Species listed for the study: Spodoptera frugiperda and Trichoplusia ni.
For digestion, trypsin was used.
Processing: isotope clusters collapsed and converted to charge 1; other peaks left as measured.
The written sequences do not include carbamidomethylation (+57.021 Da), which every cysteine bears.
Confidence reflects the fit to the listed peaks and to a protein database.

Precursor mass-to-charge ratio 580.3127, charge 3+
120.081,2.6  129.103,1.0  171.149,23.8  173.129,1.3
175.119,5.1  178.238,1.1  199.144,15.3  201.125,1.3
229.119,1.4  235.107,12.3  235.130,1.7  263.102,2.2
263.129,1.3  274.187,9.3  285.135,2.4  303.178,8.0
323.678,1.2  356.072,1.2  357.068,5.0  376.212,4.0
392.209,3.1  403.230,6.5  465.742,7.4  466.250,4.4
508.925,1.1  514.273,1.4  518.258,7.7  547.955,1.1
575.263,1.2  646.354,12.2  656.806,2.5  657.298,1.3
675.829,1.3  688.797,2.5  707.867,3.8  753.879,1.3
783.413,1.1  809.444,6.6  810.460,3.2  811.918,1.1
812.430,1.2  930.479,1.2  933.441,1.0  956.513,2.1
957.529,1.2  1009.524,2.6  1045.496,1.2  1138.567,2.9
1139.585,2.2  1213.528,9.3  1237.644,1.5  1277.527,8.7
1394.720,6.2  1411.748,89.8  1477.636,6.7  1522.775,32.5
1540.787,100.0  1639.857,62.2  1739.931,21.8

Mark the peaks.
mz,ion
175.12,y_1
274.19,y_2
403.23,y_3
518.26,y_4
646.35,y_5
323.68,y_5++
783.41,y_6
392.21,y_6++
930.48,y_7
465.74,y_7++
1045.50,y_8
1411.75,y_11
1540.79,y_12
1639.86,y_13
199.14,b_2
809.44,b_7
956.51,b_8
1394.72,y_11-NH3
1522.78,y_12-H2O
811.92,y_13-NH3++
171.15,a_2
201.13,VE-CO internal
229.12,VE internal
235.11,DF-CO internal
263.10,DF internal
285.14,FH internal
120.08,imm. F

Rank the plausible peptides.
VVEPLRDFHKDEVR
Certainty: firm, 99%